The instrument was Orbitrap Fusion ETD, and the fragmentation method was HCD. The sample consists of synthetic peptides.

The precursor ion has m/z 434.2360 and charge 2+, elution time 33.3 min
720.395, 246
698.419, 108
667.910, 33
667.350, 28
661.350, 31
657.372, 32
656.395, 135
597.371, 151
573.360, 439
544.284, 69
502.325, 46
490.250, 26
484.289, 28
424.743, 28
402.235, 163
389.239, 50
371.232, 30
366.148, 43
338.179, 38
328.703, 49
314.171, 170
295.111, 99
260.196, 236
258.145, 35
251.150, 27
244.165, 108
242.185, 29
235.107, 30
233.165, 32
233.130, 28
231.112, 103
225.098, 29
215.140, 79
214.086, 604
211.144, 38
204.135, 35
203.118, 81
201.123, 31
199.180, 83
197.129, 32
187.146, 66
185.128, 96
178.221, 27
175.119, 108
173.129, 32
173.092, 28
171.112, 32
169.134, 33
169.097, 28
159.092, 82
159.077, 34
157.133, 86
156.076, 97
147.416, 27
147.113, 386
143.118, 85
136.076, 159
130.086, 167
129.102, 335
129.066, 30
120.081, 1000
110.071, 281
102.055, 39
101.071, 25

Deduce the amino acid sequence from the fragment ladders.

The precursor ion at m/z 434.2360 carries charge 2+, so its neutral mass is 866.457 Da.

y ions, from the C-terminus, starting at water plus a proton (19.018):
y1 147.113: +128.095 = K
y2 260.196: +113.083 = L/I
y3 389.239: +129.043 = E
y4 502.325: +113.086 = L/I
y5 573.360: +71.035 = A
y6 720.395: +147.035 = M(+15.99)
End of the y ladder to MH+: 147.07 = F

b fragments, read from the N-terminus, starting with one proton (1.007):
b2 295.111: +294.104 = a gap that may be F + M(+15.99), or M + Y (this step gives no order)
b3 366.148: +71.037 = A

Matched to FM[+15.9949]ALELK, 866.457 Da calc. The ladders do not distinguish L from I.

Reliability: 0.99
Labelled peaks: y1 (147.11); y2 (260.20); y3 (389.24); y4 (502.33); y5 (573.36); y6 (720.40); b2 (295.11); b3 (366.15); y1-H2O (129.10); y1-NH3 (130.09); y2-H2O (242.19); y3-H2O (371.23); y6-CH4SO (656.40); b2-CH4SO (231.11); b5-CH4SO (544.28); prec-CH4SO^2 (402.24); int. ALE (314.17); Imm-E (102.06); Imm-F (120.08)